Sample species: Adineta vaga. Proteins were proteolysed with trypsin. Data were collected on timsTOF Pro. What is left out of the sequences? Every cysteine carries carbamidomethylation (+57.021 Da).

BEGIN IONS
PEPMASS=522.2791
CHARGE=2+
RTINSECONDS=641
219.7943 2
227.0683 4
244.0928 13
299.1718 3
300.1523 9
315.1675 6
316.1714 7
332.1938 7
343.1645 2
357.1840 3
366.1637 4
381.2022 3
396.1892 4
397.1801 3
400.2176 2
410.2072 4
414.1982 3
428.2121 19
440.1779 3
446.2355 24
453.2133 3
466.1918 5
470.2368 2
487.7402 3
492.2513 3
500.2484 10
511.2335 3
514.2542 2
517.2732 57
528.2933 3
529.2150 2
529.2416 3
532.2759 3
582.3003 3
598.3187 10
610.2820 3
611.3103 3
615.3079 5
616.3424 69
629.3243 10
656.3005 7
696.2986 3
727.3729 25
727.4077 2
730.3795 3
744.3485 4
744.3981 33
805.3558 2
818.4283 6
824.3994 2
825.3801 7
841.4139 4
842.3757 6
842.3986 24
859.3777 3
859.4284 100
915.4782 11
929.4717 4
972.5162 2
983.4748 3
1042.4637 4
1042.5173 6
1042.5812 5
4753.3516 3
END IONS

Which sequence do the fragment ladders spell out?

The precursor has m/z 522.2791 and charge 2+, which gives a neutral mass of 1042.544 Da.

The y series goes from the C-terminus, and its starting value is water plus a proton (19.018):
y(n) 332.1938: +313.1760 = a gap that this step does not resolve
y(n) 446.2355: +114.0417 = N
y(n) 517.2732: +71.0377 = A
y(n) 616.3424: +99.0692 = V
y(n) 744.3981: +128.0557 = Q
y(n) 859.4284: +115.0303 = D
y(n) 972.5162: +113.0878 = L/I
Going from the last y ion to the whole peptide (MH+): 71.03 = A

The b-ion series, read from the N-terminus, with a start of 1.007 (one proton):
b(n) 300.1523: +299.1450 = a gap that could be L/I + W
b(n) 428.2121: +128.0598 = Q
b(n) 598.3187: +170.1066 = a gap that could be A + V, or G + L/I

What the steps support is ALDQVAN(313.1760 Da); they leave the rest open. Each L may be isoleucine.

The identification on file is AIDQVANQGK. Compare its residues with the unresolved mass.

The gap of 313.1760 is QGK, calculated 313.175.
Whole peptide: calculated 1042.541 Da, measured 1042.544.

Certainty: very strong, 99%
Identified fragments: y8 859.4284; y6 616.3424; y5 517.2732; y7 744.3981; y7-NH3 727.3729; y4 446.2355; y8-NH3 842.3986; b4 428.2121; int(DQ) 244.0928; y5-NH3 500.2484; b6 598.3187; b3 300.1523; y3 332.1938; y3-NH3 315.1675; b4-H2O 410.2072; y8-H2O 841.4139; int(QVA) 299.1718; int(DQVA) 414.1982; y9 972.5162; a4 400.2176